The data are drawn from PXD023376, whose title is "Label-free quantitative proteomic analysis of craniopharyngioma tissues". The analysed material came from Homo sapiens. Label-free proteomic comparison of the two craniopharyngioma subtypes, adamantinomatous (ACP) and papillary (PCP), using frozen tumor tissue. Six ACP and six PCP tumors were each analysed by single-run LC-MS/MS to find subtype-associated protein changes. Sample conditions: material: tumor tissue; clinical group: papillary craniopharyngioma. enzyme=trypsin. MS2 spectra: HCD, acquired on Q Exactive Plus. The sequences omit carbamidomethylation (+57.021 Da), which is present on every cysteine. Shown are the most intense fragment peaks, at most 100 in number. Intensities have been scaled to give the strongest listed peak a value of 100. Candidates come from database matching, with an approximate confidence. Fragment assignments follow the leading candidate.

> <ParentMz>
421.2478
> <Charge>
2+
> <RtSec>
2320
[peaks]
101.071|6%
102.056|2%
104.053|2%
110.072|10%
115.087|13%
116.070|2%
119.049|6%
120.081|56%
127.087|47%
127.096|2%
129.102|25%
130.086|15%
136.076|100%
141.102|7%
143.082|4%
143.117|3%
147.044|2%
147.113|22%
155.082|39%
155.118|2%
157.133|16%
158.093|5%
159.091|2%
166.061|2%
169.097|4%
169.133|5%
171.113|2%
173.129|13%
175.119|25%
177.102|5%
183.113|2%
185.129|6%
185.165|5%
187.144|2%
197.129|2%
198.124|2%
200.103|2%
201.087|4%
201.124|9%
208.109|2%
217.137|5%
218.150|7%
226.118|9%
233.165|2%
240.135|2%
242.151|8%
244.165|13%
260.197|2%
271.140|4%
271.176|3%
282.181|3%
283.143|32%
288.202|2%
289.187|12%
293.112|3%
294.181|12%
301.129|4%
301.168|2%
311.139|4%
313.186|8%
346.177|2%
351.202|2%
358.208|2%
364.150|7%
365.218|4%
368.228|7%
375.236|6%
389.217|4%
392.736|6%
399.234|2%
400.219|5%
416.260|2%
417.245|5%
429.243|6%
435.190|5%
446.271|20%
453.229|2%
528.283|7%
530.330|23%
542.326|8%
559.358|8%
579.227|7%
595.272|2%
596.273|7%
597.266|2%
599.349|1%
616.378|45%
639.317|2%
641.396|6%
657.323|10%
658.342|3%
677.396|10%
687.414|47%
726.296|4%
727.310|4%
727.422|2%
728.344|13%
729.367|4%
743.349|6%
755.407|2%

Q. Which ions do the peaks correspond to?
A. 175.119 y1 +R, 288.202 y2 +L, 375.236 y3 +S, 446.271 y4 +A, 559.358 y5 +L, 616.378 y6 +G, 687.414 y7 +A, 392.736 y8++ +P, 155.082 b2 +GP, 226.118 b3 +A, 283.143 b4 +G, 158.093 y1-NH3, 271.176 y2-NH3, 358.208 y3-NH3, 429.243 y4-NH3, 542.326 y5-NH3, 599.349 y6-NH3, 208.109 b3-H2O, 127.087 a2, 198.124 a3, 242.151 internal AGL, 313.186 internal AGLA

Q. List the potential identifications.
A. GPAGLASLR - almost certain, 99%

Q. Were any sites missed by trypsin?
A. No.

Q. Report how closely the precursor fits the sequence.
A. m/z calculated: 421.2482. Resulting error: -0.8 ppm.

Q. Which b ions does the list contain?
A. b2, b3 and b4.

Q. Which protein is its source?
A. Dual oxidase 1 (DUOX1, Q9NRD9), residues 85 to 93.